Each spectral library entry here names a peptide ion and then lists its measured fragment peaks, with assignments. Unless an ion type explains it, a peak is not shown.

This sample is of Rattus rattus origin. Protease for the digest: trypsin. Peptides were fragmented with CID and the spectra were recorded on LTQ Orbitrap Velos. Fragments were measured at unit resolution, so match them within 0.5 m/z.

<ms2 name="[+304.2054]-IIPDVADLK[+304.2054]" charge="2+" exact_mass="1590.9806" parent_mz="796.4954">
<mz>390.42 418.43 419.40 451.43 503.43 531.42 564.47 565.46 679.55 743.58 744.69 750.66 842.59 849.68 850.75 913.63 964.72 1028.71 1029.68 1061.69 1062.67 1141.81 1174.73 1175.71</mz>
<intensity>12 74 10 17 8 59 47 9 7 18 6 7 9 19 7 7 6 33 17 100 43 9 43 24</intensity>
<ann>"a1" "b1" "b1 M+1" "y1" "a2" "b2 or y7^2" "y2" "y2 M+1" "y3" "b4" "b4 M+1" "y4" "b5" "y5" "y5 M+1" "b6" "y6" "b7" "b7 M+1" "y7" "y7 M+1" "b8" "y8" "y8 M+1"</ann>
</ms2>
Match confidence: 99%

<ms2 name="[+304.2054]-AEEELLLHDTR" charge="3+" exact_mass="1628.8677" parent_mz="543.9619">
<mz>175.11 259.16 264.79 276.23 321.40 376.31 391.27 434.45 495.48 620.46 634.39 635.37 641.40 642.39 678.08 754.46 755.54 763.45 764.46 867.58 876.53 877.53 989.59 990.57 1102.65 1103.69</mz>
<intensity>3 5 9 88 5 7 10 4 3 2 12 2 40 13 100 15 6 33 9 3 25 9 17 7 11 5</intensity>
<ann>"y1" "y2-NH3" "y4^2" "y2" "y5^2" "b1" "y3" "y7^2" "b6^2" "b8^2" "b3" "b3 M+1" "y5" "y5 M+1" "b9^2" "y6" "y6 M+1" "b4" "b4 M+1" "y7" "b5" "b5 M+1" "b6" "b6 M+1" "b7" "b7 M+1"</ann>
</ms2>
Match confidence: 99%

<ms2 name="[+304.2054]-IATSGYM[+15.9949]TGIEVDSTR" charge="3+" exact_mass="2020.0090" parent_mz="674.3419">
<mz>363.32 418.43 460.32 478.28 479.24 489.43 522.97 554.01 559.38 562.77 564.41 573.40 577.35 578.43 590.43 592.99 602.03 635.58 644.54 649.56 677.46 688.39 706.40 707.46 714.15 723.12 734.55 735.56 763.71 772.70 819.53 820.63 829.91 873.71 876.56 877.50 897.58 898.59 977.56 978.57 1044.63 1045.62 1106.66 1202.60 1203.62 1315.73</mz>
<intensity>15 27 5 42 7 18 15 18 6 4 11 15 41 12 12 82 34 40 18 10 6 10 100 29 30 35 19 5 9 30 22 11 8 13 20 8 30 13 19 7 14 5 5 17 10 5</intensity>
<ann>"y3" "b1" "y4-H2O" "y4" "y4 M+1" "b2 or y9^2" "b7^2" "y10-H2O^2" "y5-H2O" "y10^2" "b8-H2O^2" "b8^2" "y5" "y5 M+1" "b3" "b9-H2O^2" "b9^2" "y11-H2O^2" "y11^2" "b10-H2O^2 or a4" "b4" "y6-H2O" "y6" "y6 M+1" "b11-H2O^2" "b11^2" "b5" "b5 M+1" "b12-H2O^2" "b12^2" "y7" "y7 M+1" "b13^2" "b14^2" "y8" "y8 M+1" "b6" "b6 M+1" "y9" "y9 M+1" "b7" "b7 M+1" "y10-H2O" "b9" "b9 M+1" "b10"</ann>
</ms2>
Match confidence: 99%